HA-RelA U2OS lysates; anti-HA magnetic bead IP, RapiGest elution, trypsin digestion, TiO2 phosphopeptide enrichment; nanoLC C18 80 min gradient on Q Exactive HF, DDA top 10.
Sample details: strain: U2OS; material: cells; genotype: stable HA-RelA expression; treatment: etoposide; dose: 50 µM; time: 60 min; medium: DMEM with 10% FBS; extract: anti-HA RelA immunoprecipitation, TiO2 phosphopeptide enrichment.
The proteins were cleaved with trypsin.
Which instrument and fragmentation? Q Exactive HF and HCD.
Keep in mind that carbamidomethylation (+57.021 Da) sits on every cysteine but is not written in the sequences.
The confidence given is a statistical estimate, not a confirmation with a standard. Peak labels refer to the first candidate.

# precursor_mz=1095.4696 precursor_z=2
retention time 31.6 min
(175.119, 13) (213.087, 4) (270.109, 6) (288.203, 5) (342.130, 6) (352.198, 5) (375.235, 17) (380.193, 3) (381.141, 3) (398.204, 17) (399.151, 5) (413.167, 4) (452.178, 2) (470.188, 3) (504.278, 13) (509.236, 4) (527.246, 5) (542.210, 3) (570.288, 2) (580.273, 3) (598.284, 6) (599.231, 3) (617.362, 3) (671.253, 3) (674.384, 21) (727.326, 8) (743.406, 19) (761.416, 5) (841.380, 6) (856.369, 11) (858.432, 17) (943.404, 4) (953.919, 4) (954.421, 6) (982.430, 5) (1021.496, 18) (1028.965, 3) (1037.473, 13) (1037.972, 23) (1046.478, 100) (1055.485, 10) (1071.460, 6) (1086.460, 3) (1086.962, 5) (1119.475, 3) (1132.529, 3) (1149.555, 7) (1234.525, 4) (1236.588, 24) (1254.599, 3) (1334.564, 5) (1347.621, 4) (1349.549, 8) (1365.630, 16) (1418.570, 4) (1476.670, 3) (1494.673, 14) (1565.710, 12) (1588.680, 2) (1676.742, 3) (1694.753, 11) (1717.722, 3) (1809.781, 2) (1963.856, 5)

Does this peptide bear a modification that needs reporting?
Yes. The peptide carries the following: phosphorylation on S13.

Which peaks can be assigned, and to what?
  175.119 y_1
  288.203 y_2
  375.235 y_3
  504.278 y_4
  617.362 y_5
  674.384 y_6
  841.380 y_7
  1119.475 y_9
  1334.564 y_11
  398.204 b_4
  527.246 b_5
  598.284 b_6
  727.326 b_7
  856.369 b_8
  943.404 b_9
  1071.460 b_10
  1234.525 b_11
  1349.549 b_12
  743.406 y_7-H3PO4
  858.432 y_8-H3PO4
  1021.496 y_9-H3PO4
  1149.555 y_10-H3PO4
  1236.588 y_11-H3PO4
  1365.630 y_12-H3PO4
  1494.673 y_13-H3PO4
  1565.710 y_14-H3PO4
  1694.753 y_15-H3PO4
  1809.781 y_16-H3PO4
  953.919 y_17-H3PO4^2
  1963.856 y_18-H3PO4
  982.430 y_18-H3PO4^2
  380.193 b_4-H2O
  509.236 b_5-H2O
  580.273 b_6-H2O
  1418.570 b_13-H3PO4
  1588.680 b_15-H3PO4
  1717.722 b_16-H3PO4
  570.288 a_6
  1046.478 p-H3PO4^2
  1086.460 p-H2O^2
  1086.962 p-NH3^2
  213.087 int. PD
  270.109 int. GPD
  342.130 int. PDE
  399.151 int. GPDE
  413.167 int. PDEA
  542.210 int. PDEAE
  671.253 int. PDEAEE
  954.421 y_17-H3PO4^2 M+1

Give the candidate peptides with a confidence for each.
1. KGPDEAEESQYDS[Phospho]GIESLR | 99%

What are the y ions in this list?
y1, y2, y3, y4, y5, y6, y7, y9 and y11.

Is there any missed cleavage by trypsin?
Yes, 1; the enzyme did not cut after K1.

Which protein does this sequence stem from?
NF-kappa-B inhibitor epsilon (NFKBIE, O00221), residues 145 to 163.

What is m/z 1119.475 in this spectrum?
Ion y_9 is the peak at m/z 1119.475: the last 9 residues (YDSGIESLR), charge 1+.